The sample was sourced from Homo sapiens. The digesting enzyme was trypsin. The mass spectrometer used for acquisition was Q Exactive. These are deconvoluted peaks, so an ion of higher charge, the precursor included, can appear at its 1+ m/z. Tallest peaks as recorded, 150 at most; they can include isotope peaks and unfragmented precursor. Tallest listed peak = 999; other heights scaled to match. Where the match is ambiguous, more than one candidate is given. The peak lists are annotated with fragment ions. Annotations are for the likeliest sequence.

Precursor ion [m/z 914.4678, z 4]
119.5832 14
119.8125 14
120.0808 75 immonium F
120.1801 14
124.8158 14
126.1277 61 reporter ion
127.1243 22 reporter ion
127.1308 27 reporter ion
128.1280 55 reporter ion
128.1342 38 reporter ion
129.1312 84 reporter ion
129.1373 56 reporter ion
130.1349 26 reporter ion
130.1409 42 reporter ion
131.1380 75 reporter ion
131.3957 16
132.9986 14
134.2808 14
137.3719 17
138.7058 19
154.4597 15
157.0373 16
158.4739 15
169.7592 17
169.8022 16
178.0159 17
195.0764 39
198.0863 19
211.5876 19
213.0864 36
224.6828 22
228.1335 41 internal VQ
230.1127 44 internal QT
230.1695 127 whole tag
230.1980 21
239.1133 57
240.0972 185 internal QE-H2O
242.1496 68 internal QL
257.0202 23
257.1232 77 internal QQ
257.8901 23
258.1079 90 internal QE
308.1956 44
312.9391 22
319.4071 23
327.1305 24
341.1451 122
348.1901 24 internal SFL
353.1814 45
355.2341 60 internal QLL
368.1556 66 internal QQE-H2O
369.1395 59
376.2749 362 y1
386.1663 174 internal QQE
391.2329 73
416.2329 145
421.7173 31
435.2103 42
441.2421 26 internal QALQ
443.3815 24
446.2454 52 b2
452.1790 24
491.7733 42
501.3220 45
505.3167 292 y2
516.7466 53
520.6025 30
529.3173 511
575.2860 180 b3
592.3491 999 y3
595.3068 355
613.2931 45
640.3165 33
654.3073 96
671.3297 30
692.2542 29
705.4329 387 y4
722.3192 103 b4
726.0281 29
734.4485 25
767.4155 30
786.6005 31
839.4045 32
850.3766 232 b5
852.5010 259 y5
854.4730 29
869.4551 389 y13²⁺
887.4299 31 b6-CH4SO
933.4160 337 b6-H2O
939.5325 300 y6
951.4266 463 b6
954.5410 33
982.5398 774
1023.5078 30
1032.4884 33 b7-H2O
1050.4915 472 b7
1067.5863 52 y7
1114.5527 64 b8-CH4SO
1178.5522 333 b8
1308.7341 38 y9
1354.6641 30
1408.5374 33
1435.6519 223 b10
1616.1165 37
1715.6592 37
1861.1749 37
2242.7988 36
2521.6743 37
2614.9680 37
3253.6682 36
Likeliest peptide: [TMT6plex]-SEEM[Oxidation]QTVQQEQLLQETQALQQSFLSEK[TMT6plex]
Assignment confidence: almost certain, 99%
Modified residues: a TMT 6/10/11-plex tag on the N-terminus, oxidation on M4 and a TMT 6/10/11-plex tag on K27 | Calculated mass: 3653.8500 Da | Mass error: -2.2 ppm | Backbone bonds with an ion: 17 of 26 | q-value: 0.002